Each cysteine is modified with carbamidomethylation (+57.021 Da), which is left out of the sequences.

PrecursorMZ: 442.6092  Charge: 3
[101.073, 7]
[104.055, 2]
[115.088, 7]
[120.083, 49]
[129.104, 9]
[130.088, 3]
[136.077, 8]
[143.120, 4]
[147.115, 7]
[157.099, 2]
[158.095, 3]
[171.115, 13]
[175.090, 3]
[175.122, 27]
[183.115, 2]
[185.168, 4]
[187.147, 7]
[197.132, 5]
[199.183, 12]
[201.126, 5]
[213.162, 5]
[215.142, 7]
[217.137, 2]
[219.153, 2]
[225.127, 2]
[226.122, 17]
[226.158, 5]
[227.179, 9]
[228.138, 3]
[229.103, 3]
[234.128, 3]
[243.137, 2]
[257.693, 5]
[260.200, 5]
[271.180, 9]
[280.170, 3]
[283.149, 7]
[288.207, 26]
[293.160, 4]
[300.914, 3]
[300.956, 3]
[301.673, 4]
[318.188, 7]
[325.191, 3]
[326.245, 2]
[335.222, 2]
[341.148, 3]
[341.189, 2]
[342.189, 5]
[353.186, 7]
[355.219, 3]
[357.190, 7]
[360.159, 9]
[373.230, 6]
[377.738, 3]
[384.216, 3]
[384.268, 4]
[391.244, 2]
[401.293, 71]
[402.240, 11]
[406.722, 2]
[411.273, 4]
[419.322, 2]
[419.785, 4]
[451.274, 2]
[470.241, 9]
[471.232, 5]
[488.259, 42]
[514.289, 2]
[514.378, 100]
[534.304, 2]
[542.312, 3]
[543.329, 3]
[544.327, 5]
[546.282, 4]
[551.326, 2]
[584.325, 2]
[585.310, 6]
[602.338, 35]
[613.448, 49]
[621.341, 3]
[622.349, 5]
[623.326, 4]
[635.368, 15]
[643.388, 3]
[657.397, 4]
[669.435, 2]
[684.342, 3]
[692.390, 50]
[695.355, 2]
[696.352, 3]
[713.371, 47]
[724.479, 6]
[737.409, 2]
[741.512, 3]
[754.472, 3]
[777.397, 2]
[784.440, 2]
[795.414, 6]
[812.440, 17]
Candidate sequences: {"KPFDPQVLLLR": "99%"}
Modified residues: none
Precursor mass error: +14.4 ppm
Explained intensity: 65%
Cleavages seen: 9 of 10
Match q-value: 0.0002
Source protein: DNA-binding response regulator (BTBSAS_50119, A0A1D2KM62)
Protein positions: 100-110
Observed mass: 1324.806 Da
Assignments:
Imm-Q: 101.073
Imm-F: 120.083
y1-NH3: 158.095
y1: 175.122
int. VL-CO: 185.168
int. LL-CO: 199.183
int. VL: 213.162
int. PQ: 226.122
b2: 226.158
int. LL: 227.179
int. QV: 228.138
y4²⁺: 257.693
y2-NH3: 271.180
y2: 288.207
b5²⁺: 293.160
int. PQV: 325.191
int. DPQ: 341.148
b3-H2O: 355.219
b6²⁺: 357.190
int. PFD: 360.159
b3: 373.230
y3-NH3: 384.268
y3: 401.293
b7²⁺: 406.722
y7-NH3²⁺: 411.273
y7²⁺: 419.785
b4-H2O: 470.241
b4-NH3: 471.232
b4: 488.259
y4: 514.378
b5: 585.310
y5: 613.448
int. PFDPQV: 684.342
b6-H2O: 695.355
b6: 713.371
y6-NH3: 724.479
y6: 741.512
b7-NH3: 795.414
b7: 812.440

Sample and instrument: Recorded for this sample: material: bacterial cells; medium: meat simulation medium; time: exponential growth phase. The digestion used trypsin. MS2 spectra: HCD, acquired on Q Exactive HF-X.